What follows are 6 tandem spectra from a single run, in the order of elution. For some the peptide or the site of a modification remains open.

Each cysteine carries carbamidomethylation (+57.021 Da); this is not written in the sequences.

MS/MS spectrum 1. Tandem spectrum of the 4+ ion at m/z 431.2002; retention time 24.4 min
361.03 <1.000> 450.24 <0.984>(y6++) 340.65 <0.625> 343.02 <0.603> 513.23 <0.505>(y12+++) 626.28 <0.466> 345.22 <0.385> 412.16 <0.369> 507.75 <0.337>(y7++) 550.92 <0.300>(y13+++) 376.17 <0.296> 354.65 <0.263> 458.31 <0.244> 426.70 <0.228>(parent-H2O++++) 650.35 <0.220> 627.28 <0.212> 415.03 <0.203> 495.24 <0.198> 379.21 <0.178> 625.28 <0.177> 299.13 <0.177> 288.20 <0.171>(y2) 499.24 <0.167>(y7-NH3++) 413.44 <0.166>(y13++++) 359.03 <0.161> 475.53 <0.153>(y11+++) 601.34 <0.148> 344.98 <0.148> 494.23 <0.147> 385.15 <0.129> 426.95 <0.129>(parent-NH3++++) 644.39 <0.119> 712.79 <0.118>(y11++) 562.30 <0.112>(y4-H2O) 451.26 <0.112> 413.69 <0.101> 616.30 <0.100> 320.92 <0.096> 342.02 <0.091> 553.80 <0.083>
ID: ALIGEGEDYREYLR + a calcium ion in place of two protons (+37.947 Da) (site open) - uncertain

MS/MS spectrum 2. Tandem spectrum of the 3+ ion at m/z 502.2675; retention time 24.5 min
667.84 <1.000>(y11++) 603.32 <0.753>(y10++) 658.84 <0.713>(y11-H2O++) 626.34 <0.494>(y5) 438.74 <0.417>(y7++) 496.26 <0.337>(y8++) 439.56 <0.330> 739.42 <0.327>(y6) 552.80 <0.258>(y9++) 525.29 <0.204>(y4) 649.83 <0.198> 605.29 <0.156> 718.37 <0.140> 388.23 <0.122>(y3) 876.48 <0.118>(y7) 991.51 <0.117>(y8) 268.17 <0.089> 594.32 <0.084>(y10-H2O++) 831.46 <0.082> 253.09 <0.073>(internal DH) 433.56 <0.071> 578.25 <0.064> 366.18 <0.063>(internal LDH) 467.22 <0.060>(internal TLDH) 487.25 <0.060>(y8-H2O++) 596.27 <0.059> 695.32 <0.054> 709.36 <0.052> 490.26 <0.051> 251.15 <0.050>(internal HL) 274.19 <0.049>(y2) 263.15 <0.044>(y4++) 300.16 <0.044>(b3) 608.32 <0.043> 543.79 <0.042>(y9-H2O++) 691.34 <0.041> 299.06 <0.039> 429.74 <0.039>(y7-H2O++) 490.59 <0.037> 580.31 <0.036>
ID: GLETLDHLTHNVR - secure
Calculated mass: 1503.7794 Da
Share of listed intensity explained: 78%
Bond coverage: 10 of 12
Order not shown by the fragments: G1-L2, V12-R13

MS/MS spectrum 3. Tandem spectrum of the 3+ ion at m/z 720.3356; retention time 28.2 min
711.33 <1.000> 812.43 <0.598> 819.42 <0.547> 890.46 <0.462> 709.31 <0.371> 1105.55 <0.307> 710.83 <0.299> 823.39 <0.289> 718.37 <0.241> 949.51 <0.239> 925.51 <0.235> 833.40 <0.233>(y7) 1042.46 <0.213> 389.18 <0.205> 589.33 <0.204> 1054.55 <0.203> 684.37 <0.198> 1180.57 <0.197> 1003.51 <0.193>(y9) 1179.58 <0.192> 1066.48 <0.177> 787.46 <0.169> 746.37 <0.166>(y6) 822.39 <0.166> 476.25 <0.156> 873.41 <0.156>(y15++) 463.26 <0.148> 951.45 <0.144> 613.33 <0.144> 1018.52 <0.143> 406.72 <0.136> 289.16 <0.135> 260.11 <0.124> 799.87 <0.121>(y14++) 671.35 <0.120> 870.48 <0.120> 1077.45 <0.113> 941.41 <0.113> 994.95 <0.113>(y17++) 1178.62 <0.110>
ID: AVDQFDADFFGISPHEAHR - probable
Calculated mass: 2157.9868 Da
Share of listed intensity explained: 11%
Bond coverage: 6 of 18
Order not shown by the fragments: A1-V2, D3-Q4, D6-F10, G11-I12, P14-R19

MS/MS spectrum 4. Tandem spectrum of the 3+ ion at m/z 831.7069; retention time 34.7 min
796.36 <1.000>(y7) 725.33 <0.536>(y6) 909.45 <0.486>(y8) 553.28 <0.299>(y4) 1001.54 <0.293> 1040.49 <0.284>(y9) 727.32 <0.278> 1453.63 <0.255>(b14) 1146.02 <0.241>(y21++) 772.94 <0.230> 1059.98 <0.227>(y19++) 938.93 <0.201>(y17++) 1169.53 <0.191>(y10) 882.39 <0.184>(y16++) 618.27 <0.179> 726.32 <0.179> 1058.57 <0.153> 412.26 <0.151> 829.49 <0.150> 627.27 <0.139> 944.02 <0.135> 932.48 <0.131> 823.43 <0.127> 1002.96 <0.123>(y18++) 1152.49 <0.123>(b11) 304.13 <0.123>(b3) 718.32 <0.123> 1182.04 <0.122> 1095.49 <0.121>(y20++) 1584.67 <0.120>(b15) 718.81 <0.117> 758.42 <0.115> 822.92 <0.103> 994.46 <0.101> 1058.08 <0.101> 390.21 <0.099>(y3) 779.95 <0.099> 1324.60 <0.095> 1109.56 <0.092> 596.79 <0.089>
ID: MATANQLVDADTAEMIAGDYGWK plus a sodium ion in place of a proton (+21.982 Da), site not determined - probable

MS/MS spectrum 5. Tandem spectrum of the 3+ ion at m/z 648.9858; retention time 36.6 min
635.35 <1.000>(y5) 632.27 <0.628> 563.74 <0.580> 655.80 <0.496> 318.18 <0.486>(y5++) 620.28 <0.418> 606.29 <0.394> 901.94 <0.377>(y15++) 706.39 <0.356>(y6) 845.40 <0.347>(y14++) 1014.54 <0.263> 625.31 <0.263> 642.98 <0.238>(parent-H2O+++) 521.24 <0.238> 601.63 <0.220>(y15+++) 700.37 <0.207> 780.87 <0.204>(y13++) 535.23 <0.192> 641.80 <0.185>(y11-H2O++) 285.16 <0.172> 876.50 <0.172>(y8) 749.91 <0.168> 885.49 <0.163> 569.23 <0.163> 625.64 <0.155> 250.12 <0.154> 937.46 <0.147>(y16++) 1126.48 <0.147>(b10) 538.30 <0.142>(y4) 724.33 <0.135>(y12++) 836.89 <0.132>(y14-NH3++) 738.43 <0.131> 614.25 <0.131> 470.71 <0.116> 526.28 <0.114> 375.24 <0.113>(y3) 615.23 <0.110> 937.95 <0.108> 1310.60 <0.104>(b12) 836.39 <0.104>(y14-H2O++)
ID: AALELFEQEGLAPYLSR, carrying a potassium ion in place of a proton (+37.956 Da) at an undetermined site - probable

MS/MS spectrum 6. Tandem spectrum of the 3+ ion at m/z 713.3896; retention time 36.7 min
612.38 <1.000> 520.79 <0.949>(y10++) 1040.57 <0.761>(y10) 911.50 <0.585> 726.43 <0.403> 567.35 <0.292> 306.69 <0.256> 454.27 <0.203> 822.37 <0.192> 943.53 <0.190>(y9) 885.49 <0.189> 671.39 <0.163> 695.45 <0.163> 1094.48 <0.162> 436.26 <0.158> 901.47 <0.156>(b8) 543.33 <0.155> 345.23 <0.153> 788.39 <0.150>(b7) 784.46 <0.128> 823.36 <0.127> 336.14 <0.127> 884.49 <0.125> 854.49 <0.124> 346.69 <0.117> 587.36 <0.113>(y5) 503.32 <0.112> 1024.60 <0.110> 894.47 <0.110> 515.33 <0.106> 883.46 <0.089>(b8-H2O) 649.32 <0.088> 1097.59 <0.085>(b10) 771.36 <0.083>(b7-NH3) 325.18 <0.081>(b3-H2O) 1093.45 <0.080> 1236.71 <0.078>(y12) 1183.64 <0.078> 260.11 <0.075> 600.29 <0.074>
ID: QLTSQTELPVPGGELGELLR picked at isotope +1 - probable
Calculated mass: 2136.1426 Da
Share of listed intensity explained: 33%
Bond coverage: 5 of 19
Order not shown by the fragments: Q1-E7, P9-V10, G12-L15, G16-R20

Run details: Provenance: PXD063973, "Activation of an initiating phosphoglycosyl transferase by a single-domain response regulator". Taxon: Myxococcus xanthus DK 1622. Experimental condition: strain: DK1622 background; material: cells. Proteins were cut into peptides with trypsin. The instrument was Orbitrap Exploris 480, and the fragmentation method was HCD.